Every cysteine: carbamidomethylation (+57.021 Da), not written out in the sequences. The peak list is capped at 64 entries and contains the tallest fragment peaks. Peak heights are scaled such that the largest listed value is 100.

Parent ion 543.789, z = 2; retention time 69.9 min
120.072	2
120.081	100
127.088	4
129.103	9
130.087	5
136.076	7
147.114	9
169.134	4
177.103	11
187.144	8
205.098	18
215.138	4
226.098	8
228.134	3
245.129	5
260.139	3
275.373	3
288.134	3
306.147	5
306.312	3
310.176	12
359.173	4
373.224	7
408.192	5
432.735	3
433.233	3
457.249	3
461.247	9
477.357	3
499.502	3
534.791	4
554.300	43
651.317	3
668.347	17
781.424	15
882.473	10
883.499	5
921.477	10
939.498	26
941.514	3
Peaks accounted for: 147.11 -> y1 +K | 310.18 -> y2 +Y | 457.25 -> y3 +F | 554.30 -> y4 +P | 668.35 -> y5 +N | 781.42 -> y6 +L | 882.47 -> y7 +T | 939.50 -> y8 +G | 205.10 -> b2 +FG | 306.15 -> b3 +T | 129.10 -> y1-H2O | 130.09 -> y1-NH3 | 651.32 -> y5-NH3 | 432.74 -> y7-H2O 2+ | 433.23 -> y7-NH3 2+ | 921.48 -> y8-H2O | 461.25 -> y8-H2O 2+ | 288.13 -> b3-H2O | 177.10 -> a2 | 187.14 -> internal TL-CO | 215.14 -> internal TL | 228.13 -> internal LN | 245.13 -> internal PF | 359.17 -> internal NPF | 408.19 -> internal PFY | 120.08 -> Imm-F | 136.08 -> Imm-Y
Potential peptides:
  FGTLNPFYK: confident, 99%
PTMs: none | Elemental formula: C54H75N11O13 | Share of listed intensity explained: 88% | Bond coverage: 8 of 8 | Organism: Pogona vitticeps | Order not fixed by the main ion series: none

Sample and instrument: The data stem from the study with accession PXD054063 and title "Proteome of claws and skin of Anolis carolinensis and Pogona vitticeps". Species in the dataset: Anolis carolinensis and Pogona vitticeps. Sample details: material: back skin. Proteolysis: trypsin. Fragmentation: HCD; instrument: Orbitrap Exploris 480.